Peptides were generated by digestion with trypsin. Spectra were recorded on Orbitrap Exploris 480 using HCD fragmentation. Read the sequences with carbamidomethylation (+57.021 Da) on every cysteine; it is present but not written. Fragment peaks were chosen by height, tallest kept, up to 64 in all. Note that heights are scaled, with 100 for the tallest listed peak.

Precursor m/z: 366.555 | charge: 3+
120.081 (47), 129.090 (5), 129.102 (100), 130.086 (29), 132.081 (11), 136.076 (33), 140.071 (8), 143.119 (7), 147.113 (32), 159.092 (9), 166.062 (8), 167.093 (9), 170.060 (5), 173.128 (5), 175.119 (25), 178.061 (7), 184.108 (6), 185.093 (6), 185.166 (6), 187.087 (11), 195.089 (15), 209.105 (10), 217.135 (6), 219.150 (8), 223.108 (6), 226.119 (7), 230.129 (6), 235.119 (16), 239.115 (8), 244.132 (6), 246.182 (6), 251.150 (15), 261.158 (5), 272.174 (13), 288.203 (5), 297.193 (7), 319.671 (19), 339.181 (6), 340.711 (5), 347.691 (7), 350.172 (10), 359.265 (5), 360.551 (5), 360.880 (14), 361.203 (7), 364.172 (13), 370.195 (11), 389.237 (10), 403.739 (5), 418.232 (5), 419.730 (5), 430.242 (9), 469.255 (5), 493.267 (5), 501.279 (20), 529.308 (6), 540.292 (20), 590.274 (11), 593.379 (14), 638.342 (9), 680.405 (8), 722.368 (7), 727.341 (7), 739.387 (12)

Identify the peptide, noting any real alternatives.
1) QTFKPHLVK [high]

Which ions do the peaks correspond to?
* 129.102 = y1-H2O
* 120.081 = immonium F
* 147.113 = y1
* 130.086 = y1-NH3
* 593.379 = y5
* 360.880 = parent-NH3+++
* 739.387 = b6
* 370.195 = b6++
* 722.368 = b6-NH3
* 297.193 = y5++
* 244.132 = b4-H2O++
* 246.182 = y2
* 359.265 = y3
* 360.551 = parent-H2O+++
* 418.232 = b7-NH3++

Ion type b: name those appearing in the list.
b6.

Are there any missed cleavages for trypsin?
Zero missed sites.